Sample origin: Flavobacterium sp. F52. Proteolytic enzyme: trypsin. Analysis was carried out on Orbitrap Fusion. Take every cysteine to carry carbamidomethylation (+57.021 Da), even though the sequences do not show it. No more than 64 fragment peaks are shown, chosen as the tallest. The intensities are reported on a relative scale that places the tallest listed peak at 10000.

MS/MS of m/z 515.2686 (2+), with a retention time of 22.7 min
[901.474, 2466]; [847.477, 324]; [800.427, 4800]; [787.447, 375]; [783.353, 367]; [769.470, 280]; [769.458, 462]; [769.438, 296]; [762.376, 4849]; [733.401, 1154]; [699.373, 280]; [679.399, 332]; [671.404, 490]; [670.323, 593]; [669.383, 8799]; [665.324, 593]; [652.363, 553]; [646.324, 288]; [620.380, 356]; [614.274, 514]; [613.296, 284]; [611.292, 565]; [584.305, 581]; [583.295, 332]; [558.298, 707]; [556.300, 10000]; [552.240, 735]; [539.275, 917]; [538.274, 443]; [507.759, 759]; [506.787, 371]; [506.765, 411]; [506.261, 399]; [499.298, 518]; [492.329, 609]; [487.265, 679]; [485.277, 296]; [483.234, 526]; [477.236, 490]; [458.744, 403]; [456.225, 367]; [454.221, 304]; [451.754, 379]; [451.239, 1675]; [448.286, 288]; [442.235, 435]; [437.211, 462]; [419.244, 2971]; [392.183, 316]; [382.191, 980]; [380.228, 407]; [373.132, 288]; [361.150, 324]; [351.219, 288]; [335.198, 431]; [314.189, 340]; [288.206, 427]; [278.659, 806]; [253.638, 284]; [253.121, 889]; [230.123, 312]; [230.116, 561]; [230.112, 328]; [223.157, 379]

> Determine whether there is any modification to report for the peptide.
None to report.

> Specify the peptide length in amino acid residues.
Length: 9 residues.

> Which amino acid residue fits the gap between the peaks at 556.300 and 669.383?
Spacing 113.083 -> leucine or isoleucine (L/I), residue mass 113.084.

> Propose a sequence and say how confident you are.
{"GATMLHMIR": "99%"}

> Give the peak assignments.
556.300 y(4)
669.383 y(5)
800.427 y(6)
419.244 y(3)
901.474 y(7)
451.239 y(7)++
382.191 MLH internal
539.275 y(4)-NH3
278.659 y(4)++
611.292 b(6)
652.363 y(5)-NH3
483.234 TMLH internal
442.235 y(7)-H2O++
335.198 y(5)++
288.206 y(2)
506.765 precursor-NH3++
506.261 precursor-H2O++
456.225 b(5)-H2O
230.112 b(3)
361.150 b(4)